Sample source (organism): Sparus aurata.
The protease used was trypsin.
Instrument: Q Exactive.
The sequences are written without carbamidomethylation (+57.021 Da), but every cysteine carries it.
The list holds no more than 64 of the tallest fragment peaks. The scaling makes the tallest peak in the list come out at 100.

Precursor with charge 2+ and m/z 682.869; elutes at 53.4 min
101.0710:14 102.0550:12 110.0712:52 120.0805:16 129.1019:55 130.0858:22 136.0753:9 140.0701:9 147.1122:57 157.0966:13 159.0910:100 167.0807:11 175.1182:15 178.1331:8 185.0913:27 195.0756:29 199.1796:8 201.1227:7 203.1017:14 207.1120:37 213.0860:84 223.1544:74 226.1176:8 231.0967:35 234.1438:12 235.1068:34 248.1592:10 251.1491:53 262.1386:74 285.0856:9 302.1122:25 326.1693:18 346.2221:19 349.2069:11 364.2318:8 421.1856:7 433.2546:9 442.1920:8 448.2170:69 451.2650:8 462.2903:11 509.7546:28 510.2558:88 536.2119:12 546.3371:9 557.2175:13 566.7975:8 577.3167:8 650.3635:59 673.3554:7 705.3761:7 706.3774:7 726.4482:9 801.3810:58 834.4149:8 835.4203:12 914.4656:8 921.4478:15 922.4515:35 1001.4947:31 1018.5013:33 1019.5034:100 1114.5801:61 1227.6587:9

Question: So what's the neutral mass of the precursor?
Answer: Neutral mass = 2 × (m/z − 1.00728) = 1363.723 Da.

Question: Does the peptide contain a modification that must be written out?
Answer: None.

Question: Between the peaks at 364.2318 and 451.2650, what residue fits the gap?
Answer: Gap: 87.0332 | Match: serine (S) | Residue mass: 87.0320

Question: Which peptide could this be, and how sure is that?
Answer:
1) HILSLPGGTEANR (confidence 0.99)

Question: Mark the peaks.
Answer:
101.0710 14 ?
102.0550 12 immonium E
110.0712 52 immonium H
120.0805 16 ?
129.1019 55 ?
130.0858 22 ?
136.0753 9 ?
140.0701 9 ?
147.1122 57 ?
157.0966 13 ?
159.0910 100 ?
167.0807 11 ?
175.1182 15 y1
178.1331 8 ?
185.0913 27 ?
195.0756 29 ?
199.1796 8 ?
201.1227 7 ?
203.1017 14 ?
207.1120 37 ?
213.0860 84 ?
223.1544 74 a2
226.1176 8 ?
231.0967 35 ?
234.1438 12 ?
235.1068 34 ?
248.1592 10 ?
251.1491 53 b2
262.1386 74 ?
285.0856 9 ?
302.1122 25 ?
326.1693 18 ?
346.2221 19 b3-H2O
349.2069 11 ?
364.2318 8 b3
421.1856 7 ?
433.2546 9 b4-H2O
442.1920 8 int. PGGTE
448.2170 69 ?
451.2650 8 b4
462.2903 11 ?
509.7546 28 ?
510.2558 88 ?
536.2119 12 ?
546.3371 9 b5-H2O
557.2175 13 ?
566.7975 8 ?
577.3167 8 ?
650.3635 59 ?
673.3554 7 ?
705.3761 7 ?
706.3774 7 ?
726.4482 9 ?
801.3810 58 y8
834.4149 8 ?
835.4203 12 ?
914.4656 8 y9
921.4478 15 ?
922.4515 35 ?
1001.4947 31 y10
1018.5013 33 ?
1019.5034 100 ?
1114.5801 61 y11
1227.6587 9 y12
Likely also present: ETLPSEQDLTTK (2+, m/z 681.34): y1 at 147.1122 | b2 at 231.0967 | y2 at 248.1592 | y3 at 349.2069 | y4 at 462.2903 | y5 at 577.3167 | y6 at 705.3761 | y7 at 834.4149 | y8 at 921.4478 | y9 at 1018.5013